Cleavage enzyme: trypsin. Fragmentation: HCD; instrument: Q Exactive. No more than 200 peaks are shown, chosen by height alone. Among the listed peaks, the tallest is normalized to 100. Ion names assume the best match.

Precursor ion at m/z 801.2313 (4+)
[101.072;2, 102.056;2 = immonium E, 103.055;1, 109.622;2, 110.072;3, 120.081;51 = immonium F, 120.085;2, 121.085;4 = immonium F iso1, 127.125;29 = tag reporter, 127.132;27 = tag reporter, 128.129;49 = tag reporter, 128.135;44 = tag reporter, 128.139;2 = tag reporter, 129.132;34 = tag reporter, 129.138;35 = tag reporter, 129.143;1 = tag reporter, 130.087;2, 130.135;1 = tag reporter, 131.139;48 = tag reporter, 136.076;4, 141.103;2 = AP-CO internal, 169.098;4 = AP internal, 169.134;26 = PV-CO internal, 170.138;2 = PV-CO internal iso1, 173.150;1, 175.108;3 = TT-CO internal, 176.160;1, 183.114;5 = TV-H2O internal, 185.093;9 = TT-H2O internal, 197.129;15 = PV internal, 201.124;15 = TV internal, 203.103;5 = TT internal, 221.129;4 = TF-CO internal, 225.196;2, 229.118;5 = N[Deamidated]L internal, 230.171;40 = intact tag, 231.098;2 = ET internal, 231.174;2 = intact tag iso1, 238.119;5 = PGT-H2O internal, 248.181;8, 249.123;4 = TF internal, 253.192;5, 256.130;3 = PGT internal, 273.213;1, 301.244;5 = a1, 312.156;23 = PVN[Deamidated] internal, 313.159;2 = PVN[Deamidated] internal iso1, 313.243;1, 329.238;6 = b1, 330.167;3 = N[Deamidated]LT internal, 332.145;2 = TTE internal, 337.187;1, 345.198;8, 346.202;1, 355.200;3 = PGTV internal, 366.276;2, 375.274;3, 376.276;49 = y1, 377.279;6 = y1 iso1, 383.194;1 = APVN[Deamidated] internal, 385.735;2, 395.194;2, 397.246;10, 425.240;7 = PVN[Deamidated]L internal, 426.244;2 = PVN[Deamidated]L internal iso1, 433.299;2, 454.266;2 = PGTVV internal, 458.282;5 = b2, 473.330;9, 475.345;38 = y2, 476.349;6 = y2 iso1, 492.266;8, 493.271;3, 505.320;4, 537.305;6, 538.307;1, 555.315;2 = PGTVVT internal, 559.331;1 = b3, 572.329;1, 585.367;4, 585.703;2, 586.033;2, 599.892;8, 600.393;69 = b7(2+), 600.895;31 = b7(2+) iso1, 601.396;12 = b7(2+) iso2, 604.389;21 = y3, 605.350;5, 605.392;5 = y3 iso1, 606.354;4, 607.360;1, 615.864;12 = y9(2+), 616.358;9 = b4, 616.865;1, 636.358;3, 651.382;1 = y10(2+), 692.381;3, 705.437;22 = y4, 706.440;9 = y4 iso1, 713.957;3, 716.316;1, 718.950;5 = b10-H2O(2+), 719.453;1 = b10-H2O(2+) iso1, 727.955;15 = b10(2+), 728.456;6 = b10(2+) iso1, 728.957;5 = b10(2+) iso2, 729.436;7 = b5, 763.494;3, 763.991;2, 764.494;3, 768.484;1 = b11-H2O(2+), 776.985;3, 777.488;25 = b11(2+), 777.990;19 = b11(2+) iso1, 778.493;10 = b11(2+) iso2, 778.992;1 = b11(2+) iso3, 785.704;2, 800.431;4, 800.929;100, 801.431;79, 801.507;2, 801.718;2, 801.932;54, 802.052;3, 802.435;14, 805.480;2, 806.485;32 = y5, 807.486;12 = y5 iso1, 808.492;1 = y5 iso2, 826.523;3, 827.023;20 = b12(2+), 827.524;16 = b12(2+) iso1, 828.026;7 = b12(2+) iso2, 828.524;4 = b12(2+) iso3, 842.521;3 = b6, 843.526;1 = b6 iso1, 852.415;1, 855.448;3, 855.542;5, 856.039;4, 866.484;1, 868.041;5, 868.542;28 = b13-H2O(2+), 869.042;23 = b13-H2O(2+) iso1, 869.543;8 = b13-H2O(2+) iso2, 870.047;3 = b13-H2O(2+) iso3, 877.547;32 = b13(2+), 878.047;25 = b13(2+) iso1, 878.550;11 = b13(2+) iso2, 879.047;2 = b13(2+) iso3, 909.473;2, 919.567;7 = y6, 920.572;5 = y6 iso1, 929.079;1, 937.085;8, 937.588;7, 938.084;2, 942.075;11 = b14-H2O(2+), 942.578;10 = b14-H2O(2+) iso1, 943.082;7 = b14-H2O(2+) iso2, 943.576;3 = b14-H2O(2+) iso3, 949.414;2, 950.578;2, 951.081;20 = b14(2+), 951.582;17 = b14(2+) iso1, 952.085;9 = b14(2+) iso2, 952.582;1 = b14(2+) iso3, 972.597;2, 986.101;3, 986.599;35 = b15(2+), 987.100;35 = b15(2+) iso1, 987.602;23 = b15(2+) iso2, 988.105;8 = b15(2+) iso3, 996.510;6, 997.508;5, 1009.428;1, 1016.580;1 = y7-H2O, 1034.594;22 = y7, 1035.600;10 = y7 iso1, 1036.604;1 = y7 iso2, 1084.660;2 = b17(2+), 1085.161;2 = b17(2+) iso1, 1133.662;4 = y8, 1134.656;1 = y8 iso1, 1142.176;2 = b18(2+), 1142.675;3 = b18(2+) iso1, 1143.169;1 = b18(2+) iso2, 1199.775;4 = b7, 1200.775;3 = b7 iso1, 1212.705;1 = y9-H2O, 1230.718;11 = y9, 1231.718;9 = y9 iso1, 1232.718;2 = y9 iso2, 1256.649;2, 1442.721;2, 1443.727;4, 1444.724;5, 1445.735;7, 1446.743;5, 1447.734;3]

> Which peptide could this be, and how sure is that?
1. [TMT6plex]-VETGILK[TMT6plex]PGTVVTFAPVN[Deamidated]LTTEVK[TMT6plex]	99%

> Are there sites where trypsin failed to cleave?
Zero missed sites.